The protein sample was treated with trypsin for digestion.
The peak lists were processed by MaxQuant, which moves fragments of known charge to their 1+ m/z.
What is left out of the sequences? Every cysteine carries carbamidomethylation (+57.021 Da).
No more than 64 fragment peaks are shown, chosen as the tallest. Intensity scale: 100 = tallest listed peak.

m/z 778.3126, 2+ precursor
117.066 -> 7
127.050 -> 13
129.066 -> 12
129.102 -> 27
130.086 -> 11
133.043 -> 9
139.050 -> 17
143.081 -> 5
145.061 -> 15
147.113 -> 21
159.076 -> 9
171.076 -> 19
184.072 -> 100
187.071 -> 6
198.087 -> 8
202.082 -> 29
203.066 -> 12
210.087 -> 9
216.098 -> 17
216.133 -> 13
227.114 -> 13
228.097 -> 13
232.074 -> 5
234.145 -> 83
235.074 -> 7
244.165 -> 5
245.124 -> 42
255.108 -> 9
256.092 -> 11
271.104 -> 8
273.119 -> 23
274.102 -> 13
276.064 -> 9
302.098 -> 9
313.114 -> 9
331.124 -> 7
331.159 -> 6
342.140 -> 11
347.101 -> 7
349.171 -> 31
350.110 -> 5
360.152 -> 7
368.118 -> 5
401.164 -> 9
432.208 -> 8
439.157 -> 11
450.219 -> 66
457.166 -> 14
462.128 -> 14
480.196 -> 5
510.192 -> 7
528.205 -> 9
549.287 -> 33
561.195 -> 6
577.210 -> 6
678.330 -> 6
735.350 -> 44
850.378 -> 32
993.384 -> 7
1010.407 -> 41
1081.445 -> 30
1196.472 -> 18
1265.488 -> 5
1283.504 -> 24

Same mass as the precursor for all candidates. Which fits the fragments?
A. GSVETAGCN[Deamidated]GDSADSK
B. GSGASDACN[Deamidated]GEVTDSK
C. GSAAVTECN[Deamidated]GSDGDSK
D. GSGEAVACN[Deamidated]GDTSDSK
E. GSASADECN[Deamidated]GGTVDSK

GSGASDACN[Deamidated]GEVTDSK, candidate B. Tally of matched b and y ions: 4 for A, 16 for B, 5 for C, 7 for D and 6 for E.

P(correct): 99%
Peak labels:
m/z 117.066: a2+
m/z 127.050: b2-H2O+
m/z 129.066: int GA
m/z 129.102: y1-H2O+
m/z 130.086: y1-NH3+
m/z 133.043: C(cam) immonium
m/z 145.061: b2+
m/z 147.113: y1+
m/z 159.076: int AS
m/z 184.072: b3-H2O+
m/z 187.071: int DA
m/z 198.087: int SGA-H2O
m/z 202.082: b3+
m/z 203.066: int SD
m/z 216.098: int SGA
m/z 216.133: y2-H2O+
m/z 232.074: int AC
m/z 234.145: y2+
m/z 245.124: a4+
m/z 255.108: b4-H2O+
m/z 256.092: int ASD-H2O
m/z 273.119: b4+
m/z 274.102: int ASD
m/z 276.064: int CN[Deamidated]
m/z 302.098: int N[Deamidated]GE
m/z 331.124: int GASD
m/z 331.159: y3-H2O+
m/z 342.140: b5-H2O+
m/z 347.101: int DAC
m/z 349.171: y3+
m/z 360.152: b5+
m/z 401.164: int N[Deamidated]GEV
m/z 432.208: y4-H2O+
m/z 450.219: y4+
m/z 457.166: b6-H2O+
m/z 462.128: int DACN[Deamidated]
m/z 528.205: b7-H2O+
m/z 549.287: y5+
m/z 678.330: y6+
m/z 735.350: y7+
m/z 850.378: y8+
m/z 993.384: y9-NH3+
m/z 1010.407: y9+
m/z 1081.445: y10+
m/z 1196.472: y11+
m/z 1265.488: y12-H2O+
m/z 1283.504: y12+